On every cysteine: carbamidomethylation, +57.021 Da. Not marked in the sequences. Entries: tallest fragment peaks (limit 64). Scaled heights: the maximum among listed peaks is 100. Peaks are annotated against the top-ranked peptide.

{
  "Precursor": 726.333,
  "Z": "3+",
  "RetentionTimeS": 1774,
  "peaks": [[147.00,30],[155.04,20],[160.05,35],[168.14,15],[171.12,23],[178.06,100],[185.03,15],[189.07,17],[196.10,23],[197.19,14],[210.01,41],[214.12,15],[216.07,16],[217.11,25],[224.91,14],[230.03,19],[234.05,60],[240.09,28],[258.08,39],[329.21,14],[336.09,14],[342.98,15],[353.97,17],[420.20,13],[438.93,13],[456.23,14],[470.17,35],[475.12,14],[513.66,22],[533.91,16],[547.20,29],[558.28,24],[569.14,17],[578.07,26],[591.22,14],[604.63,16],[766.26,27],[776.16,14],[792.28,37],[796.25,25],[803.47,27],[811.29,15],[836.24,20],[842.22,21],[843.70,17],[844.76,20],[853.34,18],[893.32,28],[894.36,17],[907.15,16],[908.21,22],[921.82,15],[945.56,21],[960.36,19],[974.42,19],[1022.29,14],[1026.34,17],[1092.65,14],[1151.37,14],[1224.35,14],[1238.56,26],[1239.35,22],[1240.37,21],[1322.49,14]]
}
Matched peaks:
| m/z | ion |
|---|---|
| 147.00 | y1 +K |
| 234.05 | y2 +S |
| 591.22 | y5 +DEL |
| 792.28 | y7 +NS |
| 893.32 | y8 +T |
| 1022.29 | y9 +E |
| 1151.37 | y10 +E |
| 1238.56 | y11 +S |
| 796.25 | y14++ +TDH |
| 853.34 | y15++ +L |
| 960.36 | y17++ +SQ |
| 258.08 | b2 +(fo)-KT |
| 470.17 | b8++ |
| 1026.34 | b9 +S |
| 513.66 | b9++ |
| 578.07 | b10++ +E |
| 216.07 | y2-H2O |
| 240.09 | b2-H2O |
| 230.03 | a2 |
| 558.28 | a5 |
| 894.36 | y8 isotope |
Top candidate: (fo)-KTSQLTDHSEETNSDELSK (prob. 85%) or something else (prob. 15%)
Mods: formylation on the N-terminus
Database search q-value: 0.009
Measured neutral mass: 2175.977 Da
Residues whose order the peaks leave open: K1-T2, S3-Q4, T6-H8, N13-S14, D15-L17

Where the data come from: Proteolysis: trypsin. Spectra were acquired by HCD fragmentation. Fragment masses are of low resolution, good to about 0.5 m/z.